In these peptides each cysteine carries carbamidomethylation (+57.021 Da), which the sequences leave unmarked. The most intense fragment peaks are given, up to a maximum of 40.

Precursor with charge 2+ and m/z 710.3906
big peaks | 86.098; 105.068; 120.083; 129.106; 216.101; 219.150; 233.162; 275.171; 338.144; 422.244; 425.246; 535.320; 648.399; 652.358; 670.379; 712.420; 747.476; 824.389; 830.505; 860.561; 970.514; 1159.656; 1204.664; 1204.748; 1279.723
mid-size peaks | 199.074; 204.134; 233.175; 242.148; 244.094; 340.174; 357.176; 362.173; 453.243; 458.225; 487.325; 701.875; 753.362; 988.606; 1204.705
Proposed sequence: SQTDQLVLIFAGK
Probability: 99%
Modifications: none | Formula: C64H106N16O20 | Monoisotopic mass: 1418.7769 Da | Precursor error: -7.2 ppm | Intensity explained: 48% | Backbone bonds with an ion: 9 of 12 | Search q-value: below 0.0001 | Protein: Ubiquilin-2 (UBQLN2, Q9UHD9) | Position in protein: 67-79 | Protein's organism: Homo sapiens
Fragment matches: 204.13 (y2); 275.17 (y3); 422.24 (y4); 535.32 (y5); 648.40 (y6); 747.48 (y7); 860.56 (y8); 988.61 (y9); 1204.71 (y11); 216.10 (b2); 199.07 (b2-NH3); 701.88 (parent-NH3++); 242.15 (int. QL); 244.09 (int. DQ); 357.18 (int. DQL); 458.23 (int. TDQL); 86.10 (imm L/I); 120.08 (imm F)

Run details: Organism: Homo sapiens. Experimental condition: strain: 201B7 induced pluripotent stem cell line (passage 32); material: cell lysate tryptic digest. The protein sample was treated with trypsin for digestion. Instrument for these spectra: TripleTOF 5600.